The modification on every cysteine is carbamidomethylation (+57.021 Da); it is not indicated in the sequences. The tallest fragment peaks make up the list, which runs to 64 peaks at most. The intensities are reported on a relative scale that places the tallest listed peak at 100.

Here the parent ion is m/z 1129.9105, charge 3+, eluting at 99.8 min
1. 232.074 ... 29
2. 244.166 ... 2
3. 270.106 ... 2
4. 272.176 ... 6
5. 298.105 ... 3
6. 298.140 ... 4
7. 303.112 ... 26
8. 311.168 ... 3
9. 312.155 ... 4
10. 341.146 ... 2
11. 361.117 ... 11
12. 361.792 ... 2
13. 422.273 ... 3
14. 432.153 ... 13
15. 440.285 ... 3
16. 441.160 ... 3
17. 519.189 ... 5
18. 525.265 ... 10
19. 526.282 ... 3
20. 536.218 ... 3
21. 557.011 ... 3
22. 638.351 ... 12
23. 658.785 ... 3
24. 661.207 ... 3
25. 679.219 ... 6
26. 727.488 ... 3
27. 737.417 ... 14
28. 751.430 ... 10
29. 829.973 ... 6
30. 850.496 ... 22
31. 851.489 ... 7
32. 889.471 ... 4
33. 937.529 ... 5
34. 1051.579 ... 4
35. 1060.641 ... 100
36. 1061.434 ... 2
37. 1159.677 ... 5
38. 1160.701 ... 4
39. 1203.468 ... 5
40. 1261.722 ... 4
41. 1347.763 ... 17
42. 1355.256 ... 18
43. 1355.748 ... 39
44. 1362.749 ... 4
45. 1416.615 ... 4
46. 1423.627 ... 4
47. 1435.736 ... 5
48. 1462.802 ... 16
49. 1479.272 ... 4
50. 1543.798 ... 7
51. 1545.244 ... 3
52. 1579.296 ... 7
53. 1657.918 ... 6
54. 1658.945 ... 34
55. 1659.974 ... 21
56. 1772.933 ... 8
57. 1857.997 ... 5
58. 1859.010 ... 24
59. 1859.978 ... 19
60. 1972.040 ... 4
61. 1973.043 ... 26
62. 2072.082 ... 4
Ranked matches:
1. ACAESCPEANILVISNPVN[Deamidated]STVPIVSEIFKK (0.70)
Precursor neutral mass: 3386.710 Da
Ion assignments:
1060.64	y9+
1355.75	y25++ M+1
1658.95	y15+
232.07	b2+
303.11	b3+
850.50	y7+
1859.98	y17+
1355.26	y25++
1347.76	y12+
1462.80	y13+
432.15	b4+
638.35	int. PEANIL
361.12	int. CAE
525.27	int. PEANI
751.43	y6+
829.97	y15++
679.22	b6+
519.19	b5+
1203.47	b11+
298.14	int. PEA
312.16	int. PVN[Deamidated]
526.28	int. PIVSE
661.21	b6-H2O+
440.29	int. NILV
311.17	int. NPV
422.27	y3+

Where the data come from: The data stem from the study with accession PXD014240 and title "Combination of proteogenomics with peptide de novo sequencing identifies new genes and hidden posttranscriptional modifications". Organism: Sordaria macrospora. The enzyme used for digestion was trypsin.